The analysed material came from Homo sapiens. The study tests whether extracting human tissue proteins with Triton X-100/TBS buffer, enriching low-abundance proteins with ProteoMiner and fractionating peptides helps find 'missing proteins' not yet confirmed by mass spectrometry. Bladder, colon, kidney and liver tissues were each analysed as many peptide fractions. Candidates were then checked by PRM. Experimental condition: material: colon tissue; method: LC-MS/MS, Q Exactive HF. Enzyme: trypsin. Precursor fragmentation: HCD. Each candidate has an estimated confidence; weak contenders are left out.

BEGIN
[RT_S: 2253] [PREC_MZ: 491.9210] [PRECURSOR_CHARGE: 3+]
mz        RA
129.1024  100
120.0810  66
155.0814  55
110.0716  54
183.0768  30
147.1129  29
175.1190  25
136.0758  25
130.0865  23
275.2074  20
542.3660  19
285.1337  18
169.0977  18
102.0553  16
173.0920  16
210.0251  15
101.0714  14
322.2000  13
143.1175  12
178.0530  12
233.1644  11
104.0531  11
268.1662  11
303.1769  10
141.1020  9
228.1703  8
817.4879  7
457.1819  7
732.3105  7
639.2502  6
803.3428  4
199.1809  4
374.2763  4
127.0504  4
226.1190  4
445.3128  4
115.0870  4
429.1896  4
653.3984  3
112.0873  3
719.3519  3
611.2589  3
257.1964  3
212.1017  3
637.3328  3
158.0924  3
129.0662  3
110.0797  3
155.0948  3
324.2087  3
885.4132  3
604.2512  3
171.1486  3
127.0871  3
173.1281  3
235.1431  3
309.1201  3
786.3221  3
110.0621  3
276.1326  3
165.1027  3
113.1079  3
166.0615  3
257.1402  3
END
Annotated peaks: 129.10 y1-H2O, 120.08 F immonium, 110.07 H immonium, 183.08 b2-H2O, 147.11 y1, 130.09 y1-NH3, 275.21 y2, 542.37 y5, 102.06 a1, 173.09 a2, 101.07 Q immonium, 268.17 internal PAV, 817.49 y7, 457.18 internal GDFH, 639.25 b6-H2O, 374.28 y3, 445.31 y4, 653.40 y6-NH3, 257.20 y2-H2O, 637.33 y11++, 786.32 b7-H2O
Peptide: EAGDFHFQPAVKK
Reliability: 0.99
Could also be: none found
Modified residues: none
Cleavages seen: 7 of 12
Protein: Tyrosine-protein phosphatase non-receptor type 23 (PTPN23, Q9H3S7)
Species: Homo sapiens
Measured neutral mass: 1472.741 Da
Order taken from the database: E1-A2, G3-H6, F7-Q8